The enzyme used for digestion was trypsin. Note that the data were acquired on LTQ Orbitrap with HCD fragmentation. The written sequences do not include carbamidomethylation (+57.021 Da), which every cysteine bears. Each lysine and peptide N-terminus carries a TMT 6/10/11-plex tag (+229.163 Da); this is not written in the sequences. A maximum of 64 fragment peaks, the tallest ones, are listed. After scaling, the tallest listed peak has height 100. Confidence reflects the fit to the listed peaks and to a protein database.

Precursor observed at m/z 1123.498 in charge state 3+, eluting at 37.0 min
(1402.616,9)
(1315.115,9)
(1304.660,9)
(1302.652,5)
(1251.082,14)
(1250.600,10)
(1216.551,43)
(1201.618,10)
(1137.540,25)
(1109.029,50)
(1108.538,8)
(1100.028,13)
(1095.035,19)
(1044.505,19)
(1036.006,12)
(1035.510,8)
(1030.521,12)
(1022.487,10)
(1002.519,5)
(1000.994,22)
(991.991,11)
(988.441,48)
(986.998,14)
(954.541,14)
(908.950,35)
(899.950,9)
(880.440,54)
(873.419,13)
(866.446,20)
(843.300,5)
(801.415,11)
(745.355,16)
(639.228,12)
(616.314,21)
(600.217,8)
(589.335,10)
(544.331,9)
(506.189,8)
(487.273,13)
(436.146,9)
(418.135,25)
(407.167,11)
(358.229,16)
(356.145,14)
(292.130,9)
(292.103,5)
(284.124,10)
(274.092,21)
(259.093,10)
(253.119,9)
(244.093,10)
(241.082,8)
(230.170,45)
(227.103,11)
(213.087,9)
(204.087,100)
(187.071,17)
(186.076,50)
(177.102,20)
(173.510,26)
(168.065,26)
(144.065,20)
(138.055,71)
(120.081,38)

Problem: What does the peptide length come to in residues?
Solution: Residues: 27.

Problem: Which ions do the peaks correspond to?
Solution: 120.081 = Imm-F | 187.071 = int GE | 227.103 = int PE | 230.170 = intact tag | 241.082 = int EE-H2O | 244.093 = int QD | 253.119 = y2 | 259.093 = int EE | 284.124 = int EGP | 292.130 = y3-H2O | 356.145 = int PEE | 358.229 = b1 | 487.273 = b2 | 544.331 = int GEK | 600.217 = int PEEED | 616.314 = b3 | 745.355 = b4 | 873.419 = b5 | 880.440 = b11^2 | 899.950 = b12-H2O^2 | 908.950 = b12^2 | 988.441 = b6 | 991.991 = b14-H2O^2 | 1000.994 = b14^2 | 1035.510 = b15-H2O^2 | 1036.006 = b15-NH3^2 | 1044.505 = b15^2 | 1100.028 = b16-H2O^2 | 1109.029 = b16^2 | 1137.540 = b17^2 | 1216.551 = b8 | 1250.600 = b19^2 | 1315.115 = b20^2 | 1402.616 = b10

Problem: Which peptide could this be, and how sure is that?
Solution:
1. QEEEQDLDGEKGPSSEGPEEEDGEGFS	secure, 99%

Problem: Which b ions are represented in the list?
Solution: b1, b2, b3, b4, b5, b6, b8, b10, b11, b12, b14, b15, b16, b17, b19 and b20.

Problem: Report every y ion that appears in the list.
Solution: y2.